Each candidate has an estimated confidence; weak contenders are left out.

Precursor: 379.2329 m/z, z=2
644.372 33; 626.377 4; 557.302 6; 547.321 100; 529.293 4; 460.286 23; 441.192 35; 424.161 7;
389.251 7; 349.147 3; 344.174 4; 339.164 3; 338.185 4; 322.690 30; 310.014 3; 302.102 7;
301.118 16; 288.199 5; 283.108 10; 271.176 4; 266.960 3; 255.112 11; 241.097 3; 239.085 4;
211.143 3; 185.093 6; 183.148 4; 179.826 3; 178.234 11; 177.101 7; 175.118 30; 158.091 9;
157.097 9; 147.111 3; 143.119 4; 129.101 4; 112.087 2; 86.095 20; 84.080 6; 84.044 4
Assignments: 86.095: Imm-L/I | 112.087: Imm-R-NH3 | 157.097: internal PS-CO | 158.091: y1-NH3 | 175.118: y1 | 183.148: a2 | 185.093: internal PS | 211.143: b2 | 271.176: y2-NH3 | 288.199: y2 | 322.690: y6++ | 389.251: y3 | 460.286: y4 | 547.321: y5 | 644.372: y6
Top hit: LPSATIR
Assignment confidence: near certain
Alternatives: n/a
Modified residues: none
Molecular formula: C33H60N10O10
Monoisotopic mass: 756.4494 Da
Matched intensity: 63%
Protein: Uncharacterized protein (I4F81_011237, A0ACC3CFW6)
Residues whose order the peaks leave open: none

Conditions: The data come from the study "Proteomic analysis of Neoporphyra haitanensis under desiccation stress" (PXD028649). The sample was obtained from Pyropia haitanensis. Recorded for this sample: material: thalli; treatment: desiccation to 5% relative water content. The protein sample was treated with trypsin for digestion. Data were collected with HCD fragmentation on Orbitrap Fusion Lumos.